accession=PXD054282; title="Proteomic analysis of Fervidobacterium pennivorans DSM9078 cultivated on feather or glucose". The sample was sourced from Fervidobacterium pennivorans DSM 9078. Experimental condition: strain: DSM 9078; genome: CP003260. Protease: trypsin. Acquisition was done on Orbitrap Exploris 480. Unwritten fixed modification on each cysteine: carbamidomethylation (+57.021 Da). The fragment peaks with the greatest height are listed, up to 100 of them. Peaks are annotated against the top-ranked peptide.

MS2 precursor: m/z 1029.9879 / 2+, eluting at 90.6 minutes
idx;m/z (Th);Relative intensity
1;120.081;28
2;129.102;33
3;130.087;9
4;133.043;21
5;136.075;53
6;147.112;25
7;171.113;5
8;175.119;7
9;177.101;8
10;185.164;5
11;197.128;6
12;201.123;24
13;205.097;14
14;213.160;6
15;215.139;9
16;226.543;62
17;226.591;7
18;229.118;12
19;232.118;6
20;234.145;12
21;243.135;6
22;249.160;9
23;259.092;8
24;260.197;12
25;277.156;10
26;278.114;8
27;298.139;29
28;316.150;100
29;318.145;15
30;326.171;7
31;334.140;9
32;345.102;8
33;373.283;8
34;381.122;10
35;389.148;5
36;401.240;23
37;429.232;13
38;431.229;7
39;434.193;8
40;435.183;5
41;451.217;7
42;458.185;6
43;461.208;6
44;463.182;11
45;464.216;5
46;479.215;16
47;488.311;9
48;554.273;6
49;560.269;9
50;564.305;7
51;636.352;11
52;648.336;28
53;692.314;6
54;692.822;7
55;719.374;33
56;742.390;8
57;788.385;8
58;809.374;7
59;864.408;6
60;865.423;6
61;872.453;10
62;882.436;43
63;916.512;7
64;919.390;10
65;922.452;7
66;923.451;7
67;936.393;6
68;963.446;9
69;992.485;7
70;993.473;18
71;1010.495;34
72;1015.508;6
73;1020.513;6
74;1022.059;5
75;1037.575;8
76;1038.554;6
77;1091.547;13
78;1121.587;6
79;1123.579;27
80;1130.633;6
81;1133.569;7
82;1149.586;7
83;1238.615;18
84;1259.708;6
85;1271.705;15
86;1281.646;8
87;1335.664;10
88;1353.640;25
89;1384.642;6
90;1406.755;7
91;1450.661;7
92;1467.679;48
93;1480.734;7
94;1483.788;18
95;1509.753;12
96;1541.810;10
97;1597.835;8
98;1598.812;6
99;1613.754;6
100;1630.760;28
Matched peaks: {"316.15": "b3", "136.08": "imm Y", "1467.68": "y12", "882.44": "y7", "1010.50": "y8", "129.10": "y1-18", "719.37": "y6", "298.14": "b3-18", "648.34": "y5", "1123.58": "y9", "147.11": "y1", "1353.64": "y11", "201.12": "b2", "401.24": "a4", "133.04": "imm C(cam)", "993.47": "y8-17", "1238.62": "y10", "479.22": "int(SDLY)", "429.23": "b4", "229.12": "int(DL)", "260.20": "y2", "277.16": "int(LY)", "488.31": "y4", "130.09": "y1-17", "249.16": "int(LY-28)", "345.10": "int(NDD)", "278.11": "int(YN)", "373.28": "y3", "992.49": "y8-18", "1450.66": "y12-17", "936.39": "b8", "458.19": "int(NDDI)", "389.15": "int(CDI)"}
Sequences that fit: {"ISDLYNDDIQYACDILK": 0.99}
Chemical formula: C90H139N21O32S | Bond coverage: 15 of 16 | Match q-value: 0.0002 | Organism: Fervidobacterium pennivorans | Order taken from the database: I1-S2